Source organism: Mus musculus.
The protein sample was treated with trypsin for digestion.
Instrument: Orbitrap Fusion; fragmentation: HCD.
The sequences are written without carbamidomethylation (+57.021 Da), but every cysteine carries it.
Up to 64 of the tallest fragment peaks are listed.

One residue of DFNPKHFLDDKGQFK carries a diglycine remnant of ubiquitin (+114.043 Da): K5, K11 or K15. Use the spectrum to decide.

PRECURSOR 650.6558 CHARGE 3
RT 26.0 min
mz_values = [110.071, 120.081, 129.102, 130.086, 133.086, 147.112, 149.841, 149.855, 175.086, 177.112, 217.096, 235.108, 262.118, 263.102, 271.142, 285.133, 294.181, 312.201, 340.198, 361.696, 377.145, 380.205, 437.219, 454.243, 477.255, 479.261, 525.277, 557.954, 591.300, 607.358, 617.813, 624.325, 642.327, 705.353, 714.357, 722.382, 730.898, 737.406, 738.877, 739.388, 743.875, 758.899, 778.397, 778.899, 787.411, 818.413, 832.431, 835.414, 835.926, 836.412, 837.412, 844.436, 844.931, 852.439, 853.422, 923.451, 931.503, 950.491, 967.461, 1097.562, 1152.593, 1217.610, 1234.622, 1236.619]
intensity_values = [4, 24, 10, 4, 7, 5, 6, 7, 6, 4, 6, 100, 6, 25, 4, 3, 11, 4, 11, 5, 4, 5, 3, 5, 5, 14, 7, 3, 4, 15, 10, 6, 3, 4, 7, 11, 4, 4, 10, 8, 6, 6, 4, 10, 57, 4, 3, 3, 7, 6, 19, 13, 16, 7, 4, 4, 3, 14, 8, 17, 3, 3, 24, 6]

The site is K5, that is, DFNPK[GG]HFLDDKGQFK. y7 at 837.412, y9 at 1097.562 and y10 at 1234.622 can be explained by K5 but not by K11. Localization to K5 is in line with y7 at 837.412, y9 at 1097.562 and y10 at 1234.622; localization to K15 is not.

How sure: 0.99
Peaks accounted for:
m/z 235.108: a2
m/z 787.411: y12 2+
m/z 263.102: b2
m/z 1234.622: y10
m/z 120.081: F immonium
m/z 837.412: y7
m/z 1097.562: y9
m/z 844.931: y13 2+ 13C
m/z 607.358: y5
m/z 950.491: y8
m/z 479.261: y4
m/z 844.436: y13 2+
m/z 340.198: int(PK[GG])
m/z 722.382: y6
m/z 294.181: y2
m/z 129.102: y1-H2O
m/z 617.813: y10 2+
m/z 738.877: y11 2+
m/z 778.899: y12-NH3 2+
m/z 525.277: y12 3+
m/z 835.926: y13-NH3 2+
m/z 852.439: int(PK[GG]HFLD)
m/z 262.118: int(FN)
m/z 624.325: int(PK[GG]HF)
m/z 477.255: int(PK[GG]H)
m/z 147.112: y1
m/z 361.696: y6 2+
m/z 454.243: int(NPK[GG])
m/z 380.205: int(K[GG]H)
m/z 110.071: H immonium
m/z 737.406: int(PK[GG]HFL)
m/z 778.397: y12-H2O 2+
m/z 591.300: int(NPK[GG]H)
m/z 312.201: int(PK[GG]-CO)
m/z 705.353: y6-NH3
m/z 130.086: y1-NH3
m/z 377.145: b3
m/z 285.133: int(HF)